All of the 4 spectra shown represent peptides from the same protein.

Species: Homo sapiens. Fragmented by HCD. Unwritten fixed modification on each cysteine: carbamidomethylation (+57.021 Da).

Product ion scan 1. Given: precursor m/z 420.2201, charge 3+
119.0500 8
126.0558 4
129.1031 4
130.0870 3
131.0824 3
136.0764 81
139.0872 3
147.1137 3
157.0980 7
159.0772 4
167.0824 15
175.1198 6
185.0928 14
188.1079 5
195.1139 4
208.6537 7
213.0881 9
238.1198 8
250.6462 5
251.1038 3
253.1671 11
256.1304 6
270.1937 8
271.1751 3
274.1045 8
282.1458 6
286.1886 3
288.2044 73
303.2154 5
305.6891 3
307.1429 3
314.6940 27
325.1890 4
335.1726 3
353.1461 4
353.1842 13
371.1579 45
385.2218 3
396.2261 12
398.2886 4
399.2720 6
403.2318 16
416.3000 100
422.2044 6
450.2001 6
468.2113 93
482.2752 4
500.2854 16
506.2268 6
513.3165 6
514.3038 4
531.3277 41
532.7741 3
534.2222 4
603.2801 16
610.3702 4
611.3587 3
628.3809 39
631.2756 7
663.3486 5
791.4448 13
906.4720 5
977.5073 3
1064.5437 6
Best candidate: PPSADYPDLRK (very high, 99%)
Annotated peaks:
mz,ion
129.1031,y1-H2O
130.0870,y1-NH3
131.0824,int(SA-CO)
136.0764,Imm-Y
147.1137,y1
157.0980,int(PS-CO)
159.0772,int(SA)
167.0824,int(PS-H2O)
185.0928,int(PS)
195.1139,b2
208.6537,y3++
213.0881,int(PD)
238.1198,int(PSA-H2O)
256.1304,int(PSA)
270.1937,int(LR)
274.1045,int(SAD)
282.1458,b3
286.1886,y2-NH3
303.2154,y2
305.6891,y5-H2O++
314.6940,y5++
325.1890,a4
335.1726,b4-H2O
353.1842,b4
371.1579,int(PSAD)
385.2218,int(DLR)
396.2261,y6++
398.2886,y3-H2O
399.2720,y3-NH3
416.3000,y3
450.2001,b5-H2O
468.2113,b5
482.2752,int(PDLR)
513.3165,y4-H2O
514.3038,y4-NH3
531.3277,y4
532.7741,y9++
534.2222,int(PSADY)
603.2801,a6
610.3702,y5-H2O
611.3587,y5-NH3
628.3809,y5
631.2756,b6
791.4448,y6
906.4720,y7
977.5073,y8
1064.5437,y9

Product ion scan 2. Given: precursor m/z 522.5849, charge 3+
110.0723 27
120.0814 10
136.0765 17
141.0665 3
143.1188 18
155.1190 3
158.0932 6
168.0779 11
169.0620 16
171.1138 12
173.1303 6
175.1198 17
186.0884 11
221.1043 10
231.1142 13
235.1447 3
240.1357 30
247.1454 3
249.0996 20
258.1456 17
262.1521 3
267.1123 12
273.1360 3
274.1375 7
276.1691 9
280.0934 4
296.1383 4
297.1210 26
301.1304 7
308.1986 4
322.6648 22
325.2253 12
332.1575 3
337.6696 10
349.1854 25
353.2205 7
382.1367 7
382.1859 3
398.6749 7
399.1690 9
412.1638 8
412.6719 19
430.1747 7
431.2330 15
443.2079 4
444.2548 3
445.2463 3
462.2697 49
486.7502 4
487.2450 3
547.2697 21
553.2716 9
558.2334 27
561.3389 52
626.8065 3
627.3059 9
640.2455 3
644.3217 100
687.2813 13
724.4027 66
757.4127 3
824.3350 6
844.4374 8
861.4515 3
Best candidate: QGQFDEHYVLSSR (very high, 99%)
Annotated peaks:
mz,ion
110.0723,Imm-H
120.0814,Imm-F
136.0765,Imm-Y
158.0932,a2
168.0779,b2-H2O
169.0620,b2-NH3
175.1198,y1
186.0884,b2
249.0996,int(EH-H2O)
262.1521,y2
267.1123,int(EH)
273.1360,int(HY-CO)
296.1383,b3-H2O
297.1210,b3-NH3
301.1304,int(HY)
332.1575,y3-NH3
349.1854,y3
382.1367,int(DEH)
412.1638,int(EHY-H2O)
412.6719,b7-H2O++
430.1747,int(EHY)
431.2330,y7++
443.2079,b4-H2O
444.2548,y4-H2O
445.2463,y4-NH3
462.2697,y4
486.7502,y8-H2O++
487.2450,y8-NH3++
553.2716,y9++
558.2334,b5-H2O
561.3389,y5
626.8065,y10++
687.2813,b6-H2O
724.4027,y6
824.3350,b7-H2O
844.4374,y7-NH3

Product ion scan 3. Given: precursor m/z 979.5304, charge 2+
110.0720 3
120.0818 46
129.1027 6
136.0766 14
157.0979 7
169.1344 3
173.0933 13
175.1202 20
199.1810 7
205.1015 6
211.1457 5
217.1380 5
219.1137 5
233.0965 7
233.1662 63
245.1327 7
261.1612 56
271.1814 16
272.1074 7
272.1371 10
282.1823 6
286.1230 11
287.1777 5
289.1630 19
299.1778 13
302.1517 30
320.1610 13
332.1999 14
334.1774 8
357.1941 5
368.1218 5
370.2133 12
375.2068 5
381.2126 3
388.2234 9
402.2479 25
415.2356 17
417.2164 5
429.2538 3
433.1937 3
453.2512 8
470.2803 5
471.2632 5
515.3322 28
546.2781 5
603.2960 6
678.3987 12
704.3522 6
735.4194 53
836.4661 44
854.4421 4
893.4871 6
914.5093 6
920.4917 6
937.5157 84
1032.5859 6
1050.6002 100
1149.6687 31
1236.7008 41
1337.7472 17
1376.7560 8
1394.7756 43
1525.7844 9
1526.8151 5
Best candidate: LFATMGTSVLTTGYLLNR (very high, 99%)
Annotated peaks:
mz,ion
120.0818,Imm-F
136.0766,Imm-Y
173.0933,int(AT)
175.1202,y1
205.1015,int(TM-CO)
219.1137,int(FA)
233.0965,int(TM)
233.1662,a2
261.1612,b2
272.1371,y2-NH3
289.1630,y2
302.1517,int(FAT-H2O)
320.1610,int(FAT)
332.1999,b3
334.1774,int(GYL)
402.2479,y3
415.2356,b4-H2O
515.3322,y4
546.2781,b5-H2O
603.2960,b6-H2O
678.3987,y5
704.3522,b7-H2O
735.4194,y6
836.4661,y7
920.4917,y8-NH3
937.5157,y8
1032.5859,y9-H2O
1050.6002,y9
1149.6687,y10
1236.7008,y11
1337.7472,y12
1376.7560,y13-H2O
1394.7756,y13

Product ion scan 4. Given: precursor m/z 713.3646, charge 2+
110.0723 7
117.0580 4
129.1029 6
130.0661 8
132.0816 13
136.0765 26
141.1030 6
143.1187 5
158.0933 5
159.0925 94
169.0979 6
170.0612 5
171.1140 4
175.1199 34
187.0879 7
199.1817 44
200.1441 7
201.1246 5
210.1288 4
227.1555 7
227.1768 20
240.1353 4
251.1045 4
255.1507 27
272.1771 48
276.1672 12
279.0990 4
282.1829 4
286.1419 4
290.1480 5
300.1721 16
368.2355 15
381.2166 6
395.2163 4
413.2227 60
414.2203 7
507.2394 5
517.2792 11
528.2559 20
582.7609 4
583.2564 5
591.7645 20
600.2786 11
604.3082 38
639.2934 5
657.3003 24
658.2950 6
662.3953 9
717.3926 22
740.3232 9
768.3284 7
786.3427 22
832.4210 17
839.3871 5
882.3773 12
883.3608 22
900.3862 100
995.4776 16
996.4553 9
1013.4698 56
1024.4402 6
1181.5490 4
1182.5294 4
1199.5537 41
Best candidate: LIWINEEDHTR (very high, 99%)
Annotated peaks:
mz,ion
110.0723,Imm-H
158.0933,y1-NH3
159.0925,Imm-W
175.1199,y1
199.1817,a2
227.1768,b2
272.1771,int(IW-CO)
276.1672,y2
300.1721,int(IW)
395.2163,y3-H2O
507.2394,y8++
528.2559,y4
591.7645,y9-NH3++
600.2786,y9++
639.2934,y5-H2O
657.3003,y5
768.3284,y6-H2O
786.3427,y6
882.3773,y7-H2O
883.3608,y7-NH3
900.3862,y7
1013.4698,y8
1181.5490,y9-H2O
1182.5294,y9-NH3
1199.5537,y9

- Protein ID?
  Creatine kinase S-type, mitochondrial (CKMT2, P17540).

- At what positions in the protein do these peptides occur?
  LFATMGTSVLTTGYLLNR (17-34), PPSADYPDLRK (49-59), QGQFDEHYVLSSR (152-164), LIWINEEDHTR (260-270).

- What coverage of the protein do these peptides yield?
  53 of 419 residues; coverage 13%.